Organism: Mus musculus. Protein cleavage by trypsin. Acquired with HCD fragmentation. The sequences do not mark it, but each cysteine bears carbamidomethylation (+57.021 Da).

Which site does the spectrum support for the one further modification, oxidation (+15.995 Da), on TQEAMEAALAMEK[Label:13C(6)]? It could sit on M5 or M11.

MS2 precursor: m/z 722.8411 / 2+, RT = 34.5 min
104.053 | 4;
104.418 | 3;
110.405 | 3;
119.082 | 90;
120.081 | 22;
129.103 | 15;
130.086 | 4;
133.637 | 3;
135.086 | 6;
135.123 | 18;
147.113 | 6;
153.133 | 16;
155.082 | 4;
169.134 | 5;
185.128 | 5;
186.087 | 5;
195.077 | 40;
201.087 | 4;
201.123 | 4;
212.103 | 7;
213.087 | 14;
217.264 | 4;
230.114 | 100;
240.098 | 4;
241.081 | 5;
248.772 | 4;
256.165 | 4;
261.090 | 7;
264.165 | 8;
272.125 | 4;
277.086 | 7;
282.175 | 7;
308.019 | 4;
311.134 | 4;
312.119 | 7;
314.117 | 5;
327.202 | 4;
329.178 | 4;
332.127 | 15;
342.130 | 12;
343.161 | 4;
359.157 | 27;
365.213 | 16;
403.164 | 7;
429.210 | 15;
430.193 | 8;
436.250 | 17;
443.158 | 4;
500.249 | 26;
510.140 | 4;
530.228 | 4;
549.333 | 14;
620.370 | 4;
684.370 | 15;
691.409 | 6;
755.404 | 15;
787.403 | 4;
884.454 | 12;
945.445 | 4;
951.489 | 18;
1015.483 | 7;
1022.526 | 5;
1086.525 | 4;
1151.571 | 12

It is M11, and not M5, that fits y3 at 429.210, y4 at 500.249 and y7 at 755.404. The site of modification is M11; the peptide is TQEAMEAALAM[Oxidation]EK[Label:13C(6)].

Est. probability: 0.99
Peak assignments:
153.13,y1
282.18,y2
429.21,y3
500.25,y4
684.37,y6
755.40,y7
884.45,y8
1015.48,y9
1086.53,y10
230.11,b2
359.16,b3
430.19,b4
945.45,b9
135.12,y1-H2O
264.17,y2-H2O
365.21,y3-CH4SO
436.25,y4-CH4SO
549.33,y5-CH4SO
620.37,y6-CH4SO
691.41,y7-CH4SO
951.49,y9-CH4SO
1022.53,y10-CH4SO
1151.57,y11-CH4SO
212.10,b2-H2O
213.09,b2-NH3
342.13,b3-NH3
185.13,int AL
201.09,int EA
256.17,int AAL
261.09,int ME
272.13,int EAA
277.09,int M[Oxidation]E
314.12,int EAM-H2O
327.20,int AALA
332.13,int EAM
403.16,int AMEA
104.05,immonium M